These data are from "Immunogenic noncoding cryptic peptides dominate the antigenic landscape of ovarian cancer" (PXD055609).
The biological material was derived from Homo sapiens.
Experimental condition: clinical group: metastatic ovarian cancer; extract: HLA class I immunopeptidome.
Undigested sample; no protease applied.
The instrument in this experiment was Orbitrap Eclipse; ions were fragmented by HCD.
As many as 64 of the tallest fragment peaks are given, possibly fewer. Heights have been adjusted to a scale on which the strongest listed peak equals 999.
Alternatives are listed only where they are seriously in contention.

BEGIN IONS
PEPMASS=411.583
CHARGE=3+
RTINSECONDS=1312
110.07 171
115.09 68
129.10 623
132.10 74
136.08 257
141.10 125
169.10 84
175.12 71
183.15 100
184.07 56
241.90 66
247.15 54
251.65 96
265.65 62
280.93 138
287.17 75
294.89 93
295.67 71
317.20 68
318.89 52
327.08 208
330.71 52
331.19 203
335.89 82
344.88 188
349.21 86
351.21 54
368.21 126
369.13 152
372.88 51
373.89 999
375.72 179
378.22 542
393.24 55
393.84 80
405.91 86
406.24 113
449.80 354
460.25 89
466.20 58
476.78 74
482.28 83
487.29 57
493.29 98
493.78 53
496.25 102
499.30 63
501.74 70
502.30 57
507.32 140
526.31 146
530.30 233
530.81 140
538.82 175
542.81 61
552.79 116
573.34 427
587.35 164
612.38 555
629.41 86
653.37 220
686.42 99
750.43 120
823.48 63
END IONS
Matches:
* RPRHLPTRSL (prob. 0.99)
Mods: none | Matched intensity: 19% | Bond coverage: 5 of 9 | Source protein: 18S rRNA aminocarboxypropyltransferase (TSR3, Q9UJK0) | Protein's organism: Homo sapiens | Neutral mass: 1231.727 Da | Order taken from the database: P2-R3, P6-S9
Peaks accounted for: 132.10 = y1; 573.34 = y5; 287.17 = y5²⁺; 686.42 = y6; 823.48 = y7; 538.82 = y9²⁺; 330.71 = b5²⁺; 393.24 = b3-NH3; 530.30 = b4-NH3; 265.65 = b4-NH3²⁺; 499.30 = b8-NH3²⁺; 542.81 = b9-NH3²⁺; 405.91 = p-NH3³⁺; 110.07 = immonium H; 406.24 = p-NH3³⁺ isotope